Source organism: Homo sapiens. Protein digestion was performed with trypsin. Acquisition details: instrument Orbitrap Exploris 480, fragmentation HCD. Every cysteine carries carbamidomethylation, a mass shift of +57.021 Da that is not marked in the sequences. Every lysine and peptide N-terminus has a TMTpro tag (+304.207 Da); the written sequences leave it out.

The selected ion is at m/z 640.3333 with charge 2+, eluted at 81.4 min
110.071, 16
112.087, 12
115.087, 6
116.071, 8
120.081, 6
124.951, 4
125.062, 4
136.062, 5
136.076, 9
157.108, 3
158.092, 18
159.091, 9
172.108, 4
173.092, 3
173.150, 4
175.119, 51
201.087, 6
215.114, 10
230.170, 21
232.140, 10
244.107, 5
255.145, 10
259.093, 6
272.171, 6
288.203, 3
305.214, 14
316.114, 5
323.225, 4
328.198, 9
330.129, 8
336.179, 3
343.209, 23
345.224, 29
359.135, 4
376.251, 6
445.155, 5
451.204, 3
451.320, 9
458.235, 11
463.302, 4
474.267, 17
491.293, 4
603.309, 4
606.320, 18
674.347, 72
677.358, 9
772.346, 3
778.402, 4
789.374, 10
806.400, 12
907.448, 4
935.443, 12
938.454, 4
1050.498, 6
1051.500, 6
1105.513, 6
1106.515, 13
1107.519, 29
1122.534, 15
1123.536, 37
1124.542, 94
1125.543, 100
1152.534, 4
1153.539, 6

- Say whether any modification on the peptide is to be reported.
  No, none.

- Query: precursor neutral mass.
  1278.652 Da, from (m/z − 1.00728) × 2.

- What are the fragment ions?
  R-NH3 immonium at 112.087, y1-H2O at 157.108, y1-NH3 at 158.092, W immonium at 159.091, y1 at 175.119, y2-NH3 at 215.114, y2 at 232.140, intact tag at 305.214, internal DAE at 316.114, y3-NH3 at 328.198, internal AEE at 330.129, y3 at 345.224, internal DAEE at 445.155, a1 at 463.302, y4 at 474.267, b1 at 491.293, y5 at 603.309, b2 at 606.320, y6 at 674.347, b3 at 677.358, y7-NH3 at 772.346, a4 at 778.402, y7 at 789.374, b4 at 806.400, a5 at 907.448, b5 at 935.443

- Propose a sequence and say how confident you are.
  WDAEELGR [confident]

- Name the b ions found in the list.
  b1, b2, b3, b4 and b5.

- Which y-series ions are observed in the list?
  y1, y2, y3, y4, y5, y6 and y7.

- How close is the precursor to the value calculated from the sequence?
  Error in ppm: -0.7 (calculated m/z 640.3337).

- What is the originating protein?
  NBAS subunit of NRZ tethering complex (NBAS, A2RRP1), residues 2325 to 2332.